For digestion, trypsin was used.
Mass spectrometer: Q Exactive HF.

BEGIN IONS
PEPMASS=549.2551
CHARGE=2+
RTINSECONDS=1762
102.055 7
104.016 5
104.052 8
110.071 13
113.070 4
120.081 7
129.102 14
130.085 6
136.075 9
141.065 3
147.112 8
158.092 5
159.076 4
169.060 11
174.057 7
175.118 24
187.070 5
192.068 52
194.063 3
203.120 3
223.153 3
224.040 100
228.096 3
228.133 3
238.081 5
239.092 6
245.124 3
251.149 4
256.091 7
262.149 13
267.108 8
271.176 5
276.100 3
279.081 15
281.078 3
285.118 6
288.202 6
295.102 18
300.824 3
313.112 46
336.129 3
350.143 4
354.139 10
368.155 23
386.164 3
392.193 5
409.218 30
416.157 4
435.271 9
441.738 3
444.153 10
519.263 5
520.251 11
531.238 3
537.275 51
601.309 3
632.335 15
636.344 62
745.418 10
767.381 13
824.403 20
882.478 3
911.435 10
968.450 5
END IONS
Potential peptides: {"EGSGMVQFSR": "99%"}
Modified residues: none; Elemental formula: C45H72N14O16S; Precursor mass error: -1.4 ppm; Intensity explained: 48%; Backbone bonds with an ion: 9 of 9; Neutral mass: 1096.496 Da; Residues whose order the peaks leave open: none
Explained peaks: 102.055: a1, 104.052: Imm-M, 120.081: Imm-F, 158.092: y1-NH3, 159.076: a2, 169.060: b2-H2O, 175.118: y1, 187.070: b2, 228.133: int VQ, 245.124: y2-NH3, 256.091: b3-H2O, 262.149: y2, 276.100: int SGM, 313.112: b4-H2O, 392.193: y3-NH3, 409.218: y3, 444.153: b5-H2O, 519.263: y4-H2O, 520.251: y4-NH3, 537.275: y4, 636.344: y5, 767.381: y6, 824.403: y7, 911.435: y8, 968.450: y9